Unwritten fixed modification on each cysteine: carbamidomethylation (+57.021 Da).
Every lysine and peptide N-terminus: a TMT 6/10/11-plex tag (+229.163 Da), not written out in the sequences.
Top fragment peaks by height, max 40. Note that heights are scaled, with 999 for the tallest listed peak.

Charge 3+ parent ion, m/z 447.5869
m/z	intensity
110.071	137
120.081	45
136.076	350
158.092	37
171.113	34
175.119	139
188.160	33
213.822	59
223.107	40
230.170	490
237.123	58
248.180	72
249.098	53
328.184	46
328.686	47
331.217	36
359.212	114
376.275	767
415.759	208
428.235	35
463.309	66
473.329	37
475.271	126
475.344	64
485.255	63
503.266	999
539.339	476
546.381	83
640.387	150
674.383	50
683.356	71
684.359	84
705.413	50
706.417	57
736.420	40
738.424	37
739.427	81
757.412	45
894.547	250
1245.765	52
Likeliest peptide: ESGPTTYK, probability 98%
Elemental formula: C54[13C]8H99N11[15N]2O19
Calculated monoisotopic mass: 1339.7389 Da
Error: -0.0 ppm
Measured neutral mass: 1339.739 Da
Residues the ladder does not order: S2-G3, P4-T5
Assigned peaks: y1 = 376.275, y2 = 539.339, y3 = 640.387, y7+++ = 328.184, b1 = 359.212, b3 = 503.266, b2-H2O = 428.235, b3-H2O = 485.255, b5-H2O = 683.356, a1 = 331.217, a3 = 475.271, imm(Y) = 136.076, intact tag = 230.170

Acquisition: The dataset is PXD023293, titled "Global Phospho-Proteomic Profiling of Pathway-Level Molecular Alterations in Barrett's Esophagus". The sample under study is from Homo sapiens. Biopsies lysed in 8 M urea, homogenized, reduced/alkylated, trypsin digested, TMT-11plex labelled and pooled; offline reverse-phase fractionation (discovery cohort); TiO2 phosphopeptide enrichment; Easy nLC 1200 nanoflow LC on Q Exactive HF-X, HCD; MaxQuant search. Experimental condition: material: esophageal biopsy; multiplexed: Barrett's esophagus, paired adjacent normal and non-Barrett's control biopsies. The proteins had been digested by trypsin. MS/MS acquired on Q Exactive HF-X. Where isotope peaks gave a fragment's charge, it was converted to its singly charged m/z.